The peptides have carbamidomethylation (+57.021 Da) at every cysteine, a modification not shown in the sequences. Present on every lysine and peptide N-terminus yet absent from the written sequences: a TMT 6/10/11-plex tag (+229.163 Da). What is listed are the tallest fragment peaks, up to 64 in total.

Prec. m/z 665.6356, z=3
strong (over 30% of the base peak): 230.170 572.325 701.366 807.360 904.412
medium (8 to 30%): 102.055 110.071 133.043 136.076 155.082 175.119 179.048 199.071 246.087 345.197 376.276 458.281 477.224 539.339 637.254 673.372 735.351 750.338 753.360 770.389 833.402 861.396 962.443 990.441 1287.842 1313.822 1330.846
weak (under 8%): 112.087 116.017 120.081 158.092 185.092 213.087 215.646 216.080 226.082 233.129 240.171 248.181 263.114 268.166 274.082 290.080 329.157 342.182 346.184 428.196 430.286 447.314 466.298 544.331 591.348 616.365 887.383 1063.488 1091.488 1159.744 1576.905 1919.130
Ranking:
* DINECETPGICMNGR [99%]
PTMs: only the fixed ones | Elemental formula: C76[13C]4H132N23[15N]O29S3 | Monoisotopic mass: 1993.8859 Da | Mass error: -0.5 ppm | Backbone bonds with an ion: 13 of 14 | Protein: Fibrillin-1 (FBN1, P35555) | Order taken from the database: N13-G14
Annotation: {"175.119": "y1", "346.184": "y3", "477.224": "y4", "637.254": "y5", "750.338": "y6", "807.360": "y7", "904.412": "y8", "345.197": "b1", "458.281": "b2", "572.325": "b3", "701.366": "b4", "861.396": "b5", "990.441": "b6", "1091.488": "b7", "158.092": "y1-NH3", "329.157": "y3-NH3", "887.383": "y8-NH3", "430.286": "a2", "544.331": "a3", "673.372": "a4", "833.402": "a5", "962.443": "a6", "1063.488": "a7", "155.082": "int(PG)", "268.166": "int(PGI)", "290.080": "int(EC)", "428.196": "int(PGIC)", "102.055": "immonium E", "112.087": "immonium R-NH3", "133.043": "immonium C(cam)", "230.170": "intact tag"}

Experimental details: The biological source of the sample is Homo sapiens. Pilot study mapping proteome and phosphoproteome changes in Barrett's esophagus lesions versus paired adjacent normal squamous tissue and biopsies from non-Barrett's patients. Two cohorts of ten biopsies each (discovery, deeply fractionated; validation, shallow) were TMT-multiplexed, with phosphopeptide enrichment. Experimental condition: material: esophageal biopsy; multiplexed: Barrett's esophagus, paired adjacent normal and non-Barrett's control biopsies. Proteins were proteolysed with trypsin. The mass spectrometer was Q Exactive HF-X. Note that fragments of known charge are reported as if singly charged.